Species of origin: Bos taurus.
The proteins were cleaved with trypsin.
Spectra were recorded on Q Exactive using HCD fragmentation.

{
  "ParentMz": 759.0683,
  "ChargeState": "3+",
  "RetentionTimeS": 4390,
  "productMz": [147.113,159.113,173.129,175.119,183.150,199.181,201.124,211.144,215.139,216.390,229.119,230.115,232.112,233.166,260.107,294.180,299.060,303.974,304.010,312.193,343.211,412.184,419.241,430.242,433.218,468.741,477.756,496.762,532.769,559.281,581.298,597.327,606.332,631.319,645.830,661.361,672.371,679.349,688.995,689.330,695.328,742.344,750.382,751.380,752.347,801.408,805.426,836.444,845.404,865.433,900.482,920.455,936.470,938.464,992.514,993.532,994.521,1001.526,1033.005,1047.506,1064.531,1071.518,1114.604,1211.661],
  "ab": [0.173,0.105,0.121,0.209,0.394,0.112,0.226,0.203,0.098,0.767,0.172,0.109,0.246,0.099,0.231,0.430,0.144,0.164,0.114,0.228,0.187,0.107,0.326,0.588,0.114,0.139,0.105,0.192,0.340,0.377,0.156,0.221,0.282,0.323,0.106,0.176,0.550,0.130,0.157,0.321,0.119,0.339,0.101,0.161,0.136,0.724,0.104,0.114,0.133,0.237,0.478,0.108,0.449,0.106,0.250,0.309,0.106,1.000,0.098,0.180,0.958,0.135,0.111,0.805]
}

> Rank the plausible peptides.
- C[+57.0215]VVQHAGLAQPLTVELESPAR (confident, 99%)

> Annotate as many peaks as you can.
ion	m/z
y9	1001.526
b10	1064.531
y11	1211.661
y7	801.408
y4	430.242
y6	672.371
y8	900.482
b9	936.470
int(PLT-H2O)	294.180
int(PL-CO)	183.150
y5	559.281
b10++	532.769
y11++	606.332
a2	232.112
b8	865.433
b2	260.107
int(PLT)	312.193
int(TV)	201.124
y11-H2O++	597.327
y1	175.119
int(PL)	211.144
y3	343.211
b10-NH3	1047.506
y12-H2O++	661.361
int(VE)	229.119
b11++	581.298
b9++	468.741
b7	752.347
b13-H2O++	679.349
int(TV-CO)	173.129
b6	695.328
b8++	433.218
y10	1114.604
int(LT)	215.139

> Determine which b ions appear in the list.
b2, b6, b7, b8, b9, b10 and b11.

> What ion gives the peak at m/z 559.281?
That peak, m/z 559.281, is y5: the last 5 residues (ESPAR), charge 1+.

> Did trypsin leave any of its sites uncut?
Missed cleavages: none.